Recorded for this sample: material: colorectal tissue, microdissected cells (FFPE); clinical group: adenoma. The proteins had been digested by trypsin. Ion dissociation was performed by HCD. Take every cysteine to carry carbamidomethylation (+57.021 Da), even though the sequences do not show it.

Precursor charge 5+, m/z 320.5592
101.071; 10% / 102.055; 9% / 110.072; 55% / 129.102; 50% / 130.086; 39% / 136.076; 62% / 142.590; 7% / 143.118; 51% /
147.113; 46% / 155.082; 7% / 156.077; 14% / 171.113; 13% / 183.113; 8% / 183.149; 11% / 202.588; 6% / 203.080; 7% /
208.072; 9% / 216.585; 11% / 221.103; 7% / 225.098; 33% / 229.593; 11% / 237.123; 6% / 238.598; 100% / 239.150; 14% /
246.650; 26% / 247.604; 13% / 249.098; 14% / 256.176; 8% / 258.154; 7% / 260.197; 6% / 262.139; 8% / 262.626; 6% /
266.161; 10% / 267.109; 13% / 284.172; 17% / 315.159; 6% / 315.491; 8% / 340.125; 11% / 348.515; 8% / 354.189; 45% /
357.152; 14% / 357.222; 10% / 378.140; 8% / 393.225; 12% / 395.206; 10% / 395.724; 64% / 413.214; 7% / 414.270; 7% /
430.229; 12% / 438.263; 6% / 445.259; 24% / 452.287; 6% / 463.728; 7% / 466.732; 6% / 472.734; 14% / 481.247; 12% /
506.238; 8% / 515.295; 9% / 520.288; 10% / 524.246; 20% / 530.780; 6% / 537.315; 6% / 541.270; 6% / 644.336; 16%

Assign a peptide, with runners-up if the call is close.
SHDQAVRTYQEHK (confidence 99%)

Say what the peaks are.
101.071 -> imm. Q, 102.055 -> imm. E, 110.072 -> imm. H, 129.102 -> y1-18, 130.086 -> y1-17, 136.076 -> imm. Y, 142.590 -> y2^2, 147.113 -> y1, 225.098 -> b2, 262.626 -> y4-17^2, 266.161 -> y2-18, 284.172 -> y2, 340.125 -> b3, 354.189 -> y8^3, 357.222 -> int VRT, 395.206 -> y3-18, 413.214 -> y3, 472.734 -> y7-17^2, 481.247 -> y7^2, 520.288 -> int VRTY, 524.246 -> y4-17, 530.780 -> y8^2, 541.270 -> y4

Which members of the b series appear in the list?
b2 and b3.

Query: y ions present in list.
y1, y2, y3, y4, y7 and y8.